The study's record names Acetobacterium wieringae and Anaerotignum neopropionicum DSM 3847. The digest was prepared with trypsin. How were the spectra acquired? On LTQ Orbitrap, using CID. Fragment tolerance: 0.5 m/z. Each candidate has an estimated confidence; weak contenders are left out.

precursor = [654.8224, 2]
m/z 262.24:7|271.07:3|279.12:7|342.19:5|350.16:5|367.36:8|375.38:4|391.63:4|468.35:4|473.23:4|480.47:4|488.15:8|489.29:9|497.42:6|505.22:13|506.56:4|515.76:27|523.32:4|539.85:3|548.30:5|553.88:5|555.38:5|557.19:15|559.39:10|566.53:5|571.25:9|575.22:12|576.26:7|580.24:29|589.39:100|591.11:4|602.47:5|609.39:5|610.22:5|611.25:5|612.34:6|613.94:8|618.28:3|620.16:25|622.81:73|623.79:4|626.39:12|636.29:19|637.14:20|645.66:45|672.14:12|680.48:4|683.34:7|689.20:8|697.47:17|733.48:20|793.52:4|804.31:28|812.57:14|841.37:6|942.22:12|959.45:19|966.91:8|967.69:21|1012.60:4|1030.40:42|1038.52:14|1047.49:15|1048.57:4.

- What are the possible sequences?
  GNVAYAIDTEGAK
Certainty: almost certain, 99%

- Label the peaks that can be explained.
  [(271.07, "b3"), (342.19, "b4"), (367.36, "y7^2"), (505.22, "b5 or y5"), (548.30, "a6"), (620.16, "y6"), (626.39, "y12^2"), (645.66, "precursor-18^2"), (689.20, "b7"), (733.48, "y7"), (804.31, "y8 or b8"), (1038.52, "y10")]

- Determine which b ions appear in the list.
  b3, b4 and b7.

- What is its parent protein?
  Chemotaxis protein CheX (FXB42_02500, A0A5D0WXI9, Acetobacterium wieringae), residues 54 to 66 (other genes whose proteins hold it: 1).